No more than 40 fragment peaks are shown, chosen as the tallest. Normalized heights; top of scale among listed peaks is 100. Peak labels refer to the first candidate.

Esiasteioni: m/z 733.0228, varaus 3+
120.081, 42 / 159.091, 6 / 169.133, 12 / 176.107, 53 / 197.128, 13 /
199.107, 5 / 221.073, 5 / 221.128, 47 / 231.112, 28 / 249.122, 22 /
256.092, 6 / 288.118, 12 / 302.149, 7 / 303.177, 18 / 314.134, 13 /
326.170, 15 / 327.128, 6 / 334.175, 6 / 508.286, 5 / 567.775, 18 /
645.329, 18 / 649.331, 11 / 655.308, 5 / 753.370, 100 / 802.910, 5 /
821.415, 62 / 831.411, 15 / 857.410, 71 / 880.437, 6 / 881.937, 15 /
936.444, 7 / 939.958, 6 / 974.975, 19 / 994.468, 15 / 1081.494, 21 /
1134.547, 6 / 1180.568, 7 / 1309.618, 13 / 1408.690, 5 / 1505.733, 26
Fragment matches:
120.081	immonium F
169.133	int VP-CO
197.128	int VP
221.128	a2+
231.112	b2-H2O+
249.122	b2+
288.118	int TAD
302.149	b3-H2O+
303.177	y2+
326.170	int PVE
327.128	int PDN
645.329	y5+
649.331	int PVEVSH
655.308	y11++
753.370	y13++
802.910	y14++
831.411	y15++
857.410	y7+
881.937	y16++
974.975	y18++
994.468	y8+
1081.494	y9+
1180.568	y10+
1309.618	y11+
1408.690	y12+
1505.733	y13+
Sequence: FTADTGVPVEVSHPDNVEQR [99%]
Calculated mass: 2196.0447 Da; Mass error: +0.8 ppm; Cleavages seen: 13 of 19; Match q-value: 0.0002; Organism: Candidatus Thiodictyon; Measured neutral mass: 2196.047 Da; Stretches of unproven order: F1-T2, A3-D4, P14-D15, N16-E18, Q19-R20

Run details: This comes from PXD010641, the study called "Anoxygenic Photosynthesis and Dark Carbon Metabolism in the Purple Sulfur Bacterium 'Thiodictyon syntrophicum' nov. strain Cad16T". The specimen is from Candidatus Thiodictyon syntrophicum str. Cad16. Sample conditions: strain: Cad16T; genome: GCA_002813775.1; material: cells from in situ dialysis bag culture; medium: autotrophic Pfennig's medium II; setting: Lake Cadagno chemocline, in situ. The protease used was trypsin. Mass spectrometer Q Exactive, fragmentation HCD.